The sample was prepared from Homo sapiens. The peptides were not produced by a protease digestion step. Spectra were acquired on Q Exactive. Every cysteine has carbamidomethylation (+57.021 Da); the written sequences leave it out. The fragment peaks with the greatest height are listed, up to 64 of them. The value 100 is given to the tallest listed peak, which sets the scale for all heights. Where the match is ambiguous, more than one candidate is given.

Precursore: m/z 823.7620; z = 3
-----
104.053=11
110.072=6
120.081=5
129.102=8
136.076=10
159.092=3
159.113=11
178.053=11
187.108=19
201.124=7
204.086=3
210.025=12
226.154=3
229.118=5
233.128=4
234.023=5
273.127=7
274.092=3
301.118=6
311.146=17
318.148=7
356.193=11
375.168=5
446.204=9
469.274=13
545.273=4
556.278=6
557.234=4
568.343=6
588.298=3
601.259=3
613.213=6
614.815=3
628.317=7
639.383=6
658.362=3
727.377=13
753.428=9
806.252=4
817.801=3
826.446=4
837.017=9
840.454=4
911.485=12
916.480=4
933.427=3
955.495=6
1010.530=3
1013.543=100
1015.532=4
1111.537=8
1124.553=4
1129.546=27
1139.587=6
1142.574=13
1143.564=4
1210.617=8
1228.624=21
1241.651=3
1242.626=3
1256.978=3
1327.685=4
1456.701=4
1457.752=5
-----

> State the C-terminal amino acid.
H, that is, histidine.

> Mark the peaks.
* 104.05 = imm. M
* 110.07 = imm. H
* 136.08 = imm. Y
* 159.11 = a2
* 187.11 = b2
* 201.12 = internal TV
* 226.15 = internal PK
* 229.12 = internal VE
* 318.15 = b3
* 356.19 = y3
* 375.17 = internal PYN
* 446.20 = internal PYNA
* 469.27 = y4
* 545.27 = internal PYNAV
* 556.28 = b11-H2O++
* 568.34 = y5
* 614.82 = b12++
* 639.38 = y6
* 727.38 = b7
* 753.43 = y7
* 826.45 = b8
* 916.48 = y8
* 1013.54 = y9
* 1111.54 = b11-H2O
* 1124.55 = y10-H2O
* 1129.55 = b11
* 1142.57 = y10
* 1210.62 = b12-H2O
* 1228.62 = b12
* 1241.65 = y11
* 1327.69 = b13

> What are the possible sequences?
SVMPSPKVSDTVVEPYNAVLSIH
Certainty: 99%
Close rivals: none close

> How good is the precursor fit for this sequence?
Error in ppm: +0.8 (calculated m/z 823.7613).